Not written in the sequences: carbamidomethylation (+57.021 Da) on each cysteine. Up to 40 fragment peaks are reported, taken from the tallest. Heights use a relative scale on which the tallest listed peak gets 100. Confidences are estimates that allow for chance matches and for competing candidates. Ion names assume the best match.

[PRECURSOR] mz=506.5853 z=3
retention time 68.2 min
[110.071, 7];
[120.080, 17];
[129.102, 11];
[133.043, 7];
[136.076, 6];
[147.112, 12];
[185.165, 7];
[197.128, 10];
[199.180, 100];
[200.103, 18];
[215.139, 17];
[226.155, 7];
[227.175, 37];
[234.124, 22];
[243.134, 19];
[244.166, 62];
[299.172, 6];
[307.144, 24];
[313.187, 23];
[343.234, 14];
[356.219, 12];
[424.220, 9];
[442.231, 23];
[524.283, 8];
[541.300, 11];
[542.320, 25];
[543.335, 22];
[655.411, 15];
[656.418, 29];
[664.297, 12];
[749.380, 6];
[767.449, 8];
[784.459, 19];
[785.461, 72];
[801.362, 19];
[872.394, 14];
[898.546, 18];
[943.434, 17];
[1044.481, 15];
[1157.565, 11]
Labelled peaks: 110.071 -> Imm-H | 120.080 -> Imm-F | 129.102 -> y1-H2O | 133.043 -> Imm-C(cam) | 147.112 -> y1 | 234.124 -> a2 | 664.297 -> y5 | 801.362 -> y6 | 872.394 -> y7 | 943.434 -> y8 | 1044.481 -> y9 | 1157.565 -> y10
Best candidate: NFVLTAAHCIEDK 99%
Modifications: only the fixed ones | Formula: C66H104N18O21S | Calculated mass: 1516.7344 Da | Cleavages seen: 7 of 12 | From protein: Peptidase S1 domain-containing protein (g.23598, A0A1B6G9F8) | Order not fixed by the main ion series: N1-V3, C9-D12
Likely interfering peptide: LLEIAQVPK, 2+, precursor 505.82. Ions: 227.175 -> b2 | 244.166 -> y2 | 343.234 -> y3 | 356.219 -> b3 | 655.411 -> y6 | 784.459 -> y7

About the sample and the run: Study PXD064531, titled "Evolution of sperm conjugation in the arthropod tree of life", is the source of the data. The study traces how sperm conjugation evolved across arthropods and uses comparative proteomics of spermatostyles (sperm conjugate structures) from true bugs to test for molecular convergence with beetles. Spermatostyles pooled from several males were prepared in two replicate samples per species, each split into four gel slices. Proteins were digested with trypsin. Acquired on Orbitrap Fusion Lumos.